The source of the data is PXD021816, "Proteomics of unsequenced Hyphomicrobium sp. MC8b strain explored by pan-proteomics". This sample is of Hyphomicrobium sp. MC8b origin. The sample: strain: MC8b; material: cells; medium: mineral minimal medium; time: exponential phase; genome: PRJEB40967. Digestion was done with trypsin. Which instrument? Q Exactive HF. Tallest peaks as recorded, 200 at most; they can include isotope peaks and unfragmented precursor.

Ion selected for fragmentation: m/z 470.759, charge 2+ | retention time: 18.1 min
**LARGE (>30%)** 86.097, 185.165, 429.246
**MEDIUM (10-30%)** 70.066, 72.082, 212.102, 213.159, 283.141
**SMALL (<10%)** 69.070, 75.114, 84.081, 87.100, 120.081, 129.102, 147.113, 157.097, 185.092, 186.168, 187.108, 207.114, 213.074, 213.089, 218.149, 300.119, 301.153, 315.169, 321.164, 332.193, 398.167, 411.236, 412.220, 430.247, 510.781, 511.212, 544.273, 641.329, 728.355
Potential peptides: {"IVDPSPNAK": "99%"}
Mods: none | Molecular formula: C41H69N11O14 | Monoisotopic mass: 939.5025 Da | Bonds covered: 5 of 8
Explained peaks: 70.066 is imm(P), 72.082 is imm(V), 84.081 is imm(K-NH3), 86.097 is imm(L/I), 87.100 is imm(L/I) M+1, 129.102 is y1-H2O, 147.113 is y1, 157.097 is internal PS-CO, 185.092 is internal PS, 185.165 is a2, 186.168 is a2 M+1, 212.102 is internal PN, 213.089 is internal DP, 213.159 is b2, 218.149 is y2, 283.141 is internal PNA, 300.119 is internal DPS, 315.169 is y3-NH3, 332.193 is y3, 411.236 is y4-H2O, 412.220 is y4-NH3, 429.246 is y4, 430.247 is y4 M+1, 728.355 is y7